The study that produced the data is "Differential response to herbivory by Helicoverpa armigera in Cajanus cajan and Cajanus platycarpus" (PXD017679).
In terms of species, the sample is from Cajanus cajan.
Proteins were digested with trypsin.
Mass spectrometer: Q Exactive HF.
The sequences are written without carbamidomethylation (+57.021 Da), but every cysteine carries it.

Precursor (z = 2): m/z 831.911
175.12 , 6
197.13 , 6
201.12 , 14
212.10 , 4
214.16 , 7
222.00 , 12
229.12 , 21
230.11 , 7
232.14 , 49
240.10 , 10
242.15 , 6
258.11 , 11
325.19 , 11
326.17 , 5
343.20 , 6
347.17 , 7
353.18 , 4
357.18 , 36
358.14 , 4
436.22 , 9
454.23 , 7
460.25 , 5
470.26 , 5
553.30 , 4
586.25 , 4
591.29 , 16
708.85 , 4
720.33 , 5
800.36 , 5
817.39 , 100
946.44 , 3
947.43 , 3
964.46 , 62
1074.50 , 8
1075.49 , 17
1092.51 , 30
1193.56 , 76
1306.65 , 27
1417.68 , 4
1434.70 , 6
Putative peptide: VEQLTQFPEMLDGR
Probability: 99%
Formula: C72H115N19O24S | Matched intensity: 93% | Bond coverage: 12 of 13 | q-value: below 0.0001 | From protein: MGS-like domain-containing protein (KK1_038516, A0A151RCA3) | Residues: 122-135 | Taxon: Cajanus cajan | Observed mass: 1661.807 Da
Fragment annotation: 817.39 [y7]; 1193.56 [y10]; 964.46 [y8]; 232.14 [y2]; 357.18 [b3]; 1092.51 [y9]; 1306.65 [y11]; 229.12 [b2]; 1075.49 [y9-NH3]; 591.29 [y5]; 201.12 [a2]; 325.19 [int(QLT-H2O)]; 258.11 [int(EQ)]; 240.10 [int(EQ-H2O)]; 1074.50 [y9-H2O]; 230.11 [int(TQ)]; 347.17 [y3]; 214.16 [int(QL-CO)]; 242.15 [int(QL)]; 343.20 [int(QLT)]; 175.12 [y1]; 1434.70 [y12]; 720.33 [y6]; 460.25 [y4]; 800.36 [y7-NH3]; 470.26 [b4]; 586.25 [int(PEMLD)]; 708.85 [y12-H2O^2+]; 553.30 [b5-H2O]; 1417.68 [y12-NH3]; 212.10 [int(TQ-H2O)]; 358.14 [int(PEM)]; 947.43 [y8-NH3]; 946.44 [y8-H2O]